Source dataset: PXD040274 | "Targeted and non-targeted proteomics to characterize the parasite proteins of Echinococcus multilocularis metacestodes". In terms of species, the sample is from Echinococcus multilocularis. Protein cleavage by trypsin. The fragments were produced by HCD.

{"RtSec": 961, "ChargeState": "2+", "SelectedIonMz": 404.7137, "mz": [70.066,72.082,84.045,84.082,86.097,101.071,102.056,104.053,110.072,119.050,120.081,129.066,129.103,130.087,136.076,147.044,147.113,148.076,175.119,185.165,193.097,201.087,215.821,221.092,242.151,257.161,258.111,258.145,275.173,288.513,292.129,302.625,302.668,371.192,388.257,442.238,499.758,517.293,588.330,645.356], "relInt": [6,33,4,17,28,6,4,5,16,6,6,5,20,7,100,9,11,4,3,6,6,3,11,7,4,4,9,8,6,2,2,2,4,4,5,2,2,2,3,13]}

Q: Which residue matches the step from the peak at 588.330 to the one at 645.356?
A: gap=57.026; residue=glycine (G); residue mass=57.021

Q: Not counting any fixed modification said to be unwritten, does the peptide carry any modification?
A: No, none.

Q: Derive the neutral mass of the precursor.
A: M = (m/z − 1.00728) × 2 = 807.413 Da.

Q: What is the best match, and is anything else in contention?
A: YGAELQK
Confidence: 0.99

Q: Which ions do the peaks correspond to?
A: 84.045: immonium E-H2O | 84.082: immonium K-NH3 | 86.097: immonium L/I | 101.071: immonium Q | 102.056: immonium E | 129.066: GA internal | 129.103: y1-H2O | 130.087: y1-NH3 | 136.076: immonium Y | 147.113: y1 | 193.097: a2 | 201.087: AE internal | 221.092: b2 | 242.151: LQ internal | 257.161: y2-H2O | 258.145: y2-NH3 | 275.173: y2 | 292.129: b3 | 371.192: ELQ internal | 388.257: y3 | 517.293: y4 | 588.330: y5 | 645.356: y6

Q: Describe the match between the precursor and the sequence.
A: m/z (calc) = 404.7136; error = +0.2 ppm.

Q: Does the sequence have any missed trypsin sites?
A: None were missed.

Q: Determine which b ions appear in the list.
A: b2 and b3.